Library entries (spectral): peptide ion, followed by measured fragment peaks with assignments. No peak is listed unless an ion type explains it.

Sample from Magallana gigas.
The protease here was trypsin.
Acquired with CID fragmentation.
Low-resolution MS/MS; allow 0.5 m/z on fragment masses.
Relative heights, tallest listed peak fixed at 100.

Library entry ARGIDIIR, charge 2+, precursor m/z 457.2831
```
513.3 : 100 = b5+
401.4 : 91 = y3+
739.5 : 32 = b7+
686.5 : 27 = y6+
626.4 : 19 = b6+
175.2 : 17 = y1+
211.2 : 10 = b2-NH3+
514.4 : 9 = b5+ M+1
228.2 : 6 = b2+
711.5 : 5 = a7+
516.4 : 5 = y4+
402.4 : 5 = y3+ M+1
740.6 : 3 = b7+ M+1
288.3 : 3 = y2+
158.1 : 3 = y1-NH3+
398.4 : 2 = b4+
687.5 : 2 = y6+ M+1
627.4 : 2 = b6+ M+1
```
Posterior probability: 0.99

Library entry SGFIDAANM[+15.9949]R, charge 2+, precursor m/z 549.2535
```
693.3 : 100 = y6+
540.5 : 71 = prec-H2O++
806.4 : 40 = y7+
578.4 : 31 = y5+
436.3 : 29 = y3+
507.4 : 28 = y4+
292.1 : 20 = b3+
520.3 : 18 = b5+
477.4 : 16 = y8++
662.4 : 12 = b7+
405.2 : 11 = b4+
591.4 : 10 = b6+
377.3 : 9 = a4+
644.3 : 7 = b7-H2O+
502.3 : 6 = b5-H2O+
694.4 : 6 = y6+ M+1
776.4 : 6 = b8+
508.6 : 5 = y4+ M+1
322.3 : 5 = y2+
521.4 : 4 = b5+ M+1
675.4 : 4 = y6-H2O+
```
Posterior probability: 0.99

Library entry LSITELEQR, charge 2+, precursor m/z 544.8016
```
775.5 : 100 = y6+
535.8 : 81 = prec-H2O++
445.0 : 54 = y7++
303.3 : 49 = y2+
674.4 : 47 = y5+
432.3 : 44 = y3+
888.5 : 36 = y7+
314.1 : 35 = b3+
776.5 : 31 = y6+ M+1
675.4 : 17 = y5+ M+1
758.5 : 15 = y6-NH3+ or a7+
889.6 : 13 = y7+ M+1
415.3 : 13 = b4+
657.4 : 11 = b6+ or y5-NH3+
397.2 : 10 = b4-H2O+
436.0 : 10 = y7-H2O++
975.5 : 8 = y8+
914.5 : 8 = b8+
175.2 : 8 = y1+
786.4 : 8 = b7+
433.3 : 7 = y3+ M+1
656.4 : 7 = y5-H2O+
285.2 : 6 = y2-H2O+
896.5 : 4 = b8-H2O+
```
Posterior probability: 0.99

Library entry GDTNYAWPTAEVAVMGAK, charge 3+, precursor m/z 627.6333
```
537.4 : 100 = y11++
576.3 : 36 = y6+
808.3 : 35 = b7+
605.3 : 27 = b6-NH3+
505.4 : 27 = y5+
803.8 : 25 = b15++
738.3 : 25 = b14++ or y14-H2O++
604.2 : 23 = b6-H2O+ or b11++
665.8 : 21 = y13++
653.2 : 19 = b12++
804.5 : 18 = y8+ or y15++
551.1 : 17 = b5+
675.5 : 17 = y7+
275.2 : 12 = y3+
747.4 : 12 = y14++
679.8 : 10 = b13-H2O++
644.4 : 9 = b12-H2O++
406.3 : 9 = y4+
832.5 : 7 = b16++
809.4 : 7 = b7+ M+1
```
Posterior probability: 0.99